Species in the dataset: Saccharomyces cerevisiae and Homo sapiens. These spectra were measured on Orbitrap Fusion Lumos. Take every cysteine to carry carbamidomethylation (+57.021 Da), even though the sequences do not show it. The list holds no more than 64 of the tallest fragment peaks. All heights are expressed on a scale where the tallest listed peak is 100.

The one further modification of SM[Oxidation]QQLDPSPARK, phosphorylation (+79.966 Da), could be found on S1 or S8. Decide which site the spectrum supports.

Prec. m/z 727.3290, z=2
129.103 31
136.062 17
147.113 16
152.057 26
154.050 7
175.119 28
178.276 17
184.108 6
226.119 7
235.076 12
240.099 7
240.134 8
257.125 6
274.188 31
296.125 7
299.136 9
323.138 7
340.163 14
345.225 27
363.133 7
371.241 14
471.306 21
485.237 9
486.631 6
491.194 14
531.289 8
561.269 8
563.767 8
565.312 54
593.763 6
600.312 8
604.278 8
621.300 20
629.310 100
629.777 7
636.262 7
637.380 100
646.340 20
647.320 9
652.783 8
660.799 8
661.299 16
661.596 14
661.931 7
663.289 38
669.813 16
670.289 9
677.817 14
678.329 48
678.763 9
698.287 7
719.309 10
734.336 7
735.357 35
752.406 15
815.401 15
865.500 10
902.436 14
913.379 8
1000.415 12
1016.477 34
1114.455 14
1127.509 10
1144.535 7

The signal assigned to b(2) at 235.076, b(4) at 491.194 and y(6) at 735.357 is compatible with S8 and not with S1. The modification is placed on S8, which gives SM[Oxidation]QQLDPS[Phospho]PARK.

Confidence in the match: confident
Assigned peaks:
129.103,y(1)-H2O
147.113,y(1)
235.076,b(2)
299.136,b(3)-CH4SO
363.133,b(3)
471.306,y(4)
485.237,internal QQLD
491.194,b(4)
604.278,b(5)
637.380,y(6)-H3PO4
719.309,b(6)
735.357,y(6)
752.406,y(7)-H3PO4